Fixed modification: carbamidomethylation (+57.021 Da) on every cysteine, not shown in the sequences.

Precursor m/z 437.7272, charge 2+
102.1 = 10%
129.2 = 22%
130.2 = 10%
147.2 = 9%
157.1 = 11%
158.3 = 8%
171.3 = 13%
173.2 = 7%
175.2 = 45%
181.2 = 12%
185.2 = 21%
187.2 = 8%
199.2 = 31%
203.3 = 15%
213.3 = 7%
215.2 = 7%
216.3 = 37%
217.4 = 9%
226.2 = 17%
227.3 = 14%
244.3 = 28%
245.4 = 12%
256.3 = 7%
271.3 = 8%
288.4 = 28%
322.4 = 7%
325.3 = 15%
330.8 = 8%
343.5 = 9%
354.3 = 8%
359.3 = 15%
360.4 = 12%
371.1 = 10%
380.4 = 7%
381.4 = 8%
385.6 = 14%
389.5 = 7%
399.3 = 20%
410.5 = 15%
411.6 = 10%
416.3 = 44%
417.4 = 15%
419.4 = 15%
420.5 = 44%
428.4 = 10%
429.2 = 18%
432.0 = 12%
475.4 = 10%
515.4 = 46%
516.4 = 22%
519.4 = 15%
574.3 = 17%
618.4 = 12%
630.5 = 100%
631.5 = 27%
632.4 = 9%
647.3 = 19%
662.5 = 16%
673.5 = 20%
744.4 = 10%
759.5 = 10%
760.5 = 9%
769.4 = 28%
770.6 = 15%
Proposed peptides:
1) NEDVQLR via the M+1 peak, 90%
2) LMDGVPSR, 5%
More than one peptide fits the precursor and some of the fragments.
Elemental formula: C35H60N12O14
Calculated mass: 872.4352 Da
Intensity explained: 41%
Bonds covered: 6 of 6
Interpreted peaks (best match): 157.1 y1-H2O, 175.2 y1, 216.3 a2, 226.2 b2-H2O, 244.3 b2, 271.3 y2-NH3, 288.4 y2, 359.3 b3, 380.4 y6^2, 416.3 y3, 417.4 y3 isotope, 428.4 precursor-H2O^2, 515.4 y4, 630.5 y5, 631.5 y5 isotope, 759.5 y6

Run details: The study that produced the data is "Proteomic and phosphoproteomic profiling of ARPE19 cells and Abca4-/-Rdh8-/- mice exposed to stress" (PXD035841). The study covers Homo sapiens and Mus musculus. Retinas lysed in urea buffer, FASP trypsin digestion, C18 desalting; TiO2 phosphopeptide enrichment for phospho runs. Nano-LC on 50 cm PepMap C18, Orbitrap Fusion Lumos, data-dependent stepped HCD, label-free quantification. Sample details: genotype: Abca4-/-Rdh8-/- double knockout; material: retina. The digesting enzyme was trypsin. Fragment spectra were generated by HCD and measured on Orbitrap Fusion Lumos. The fragment scans are low resolution (about ±0.5 m/z).